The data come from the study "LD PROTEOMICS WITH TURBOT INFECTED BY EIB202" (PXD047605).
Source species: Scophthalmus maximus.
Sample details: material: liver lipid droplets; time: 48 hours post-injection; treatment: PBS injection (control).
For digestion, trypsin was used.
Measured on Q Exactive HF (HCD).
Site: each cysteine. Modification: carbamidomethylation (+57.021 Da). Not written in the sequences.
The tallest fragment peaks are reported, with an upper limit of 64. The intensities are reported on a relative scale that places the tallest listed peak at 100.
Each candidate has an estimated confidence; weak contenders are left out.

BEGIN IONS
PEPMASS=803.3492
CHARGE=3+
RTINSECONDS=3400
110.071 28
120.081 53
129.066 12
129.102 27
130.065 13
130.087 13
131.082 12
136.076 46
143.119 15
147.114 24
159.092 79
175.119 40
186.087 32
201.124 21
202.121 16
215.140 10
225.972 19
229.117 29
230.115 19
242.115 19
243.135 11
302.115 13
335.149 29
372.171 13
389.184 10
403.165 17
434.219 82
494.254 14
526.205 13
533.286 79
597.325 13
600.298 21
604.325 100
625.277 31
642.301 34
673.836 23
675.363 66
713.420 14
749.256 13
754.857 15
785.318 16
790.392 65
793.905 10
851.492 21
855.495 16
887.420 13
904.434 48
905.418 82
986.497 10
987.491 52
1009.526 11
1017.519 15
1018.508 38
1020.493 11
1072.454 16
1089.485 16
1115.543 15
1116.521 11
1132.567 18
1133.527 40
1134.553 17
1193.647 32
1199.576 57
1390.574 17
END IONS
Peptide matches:
  GQWGNVCGETWDLN[+0.9840]DAAVVCR (prob. 95%)
Matched intensity: 53%; Cleavages seen: 13 of 20; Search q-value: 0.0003; Precursor neutral mass: 2407.026 Da; Stretches of unproven order: G1-Q2, G4-V6, C7-W11
Annotation: 175.119 y1 | 335.149 y2 | 434.219 y3 | 533.286 y4 | 604.325 y5 | 675.363 y6 | 790.392 y7 | 905.418 y8 | 1018.508 y9 | 1133.527 y10 | 186.087 b2 | 372.171 b3 | 642.301 b6 | 1390.574 b12 | 887.420 y8-H2O | 526.205 b5-NH3 | 625.277 b6-NH3 | 785.318 b7-NH3 | 201.124 int(DL-CO) | 229.117 int(DL) | 302.115 int(WD) | 403.165 int(TWD) | 159.092 immonium W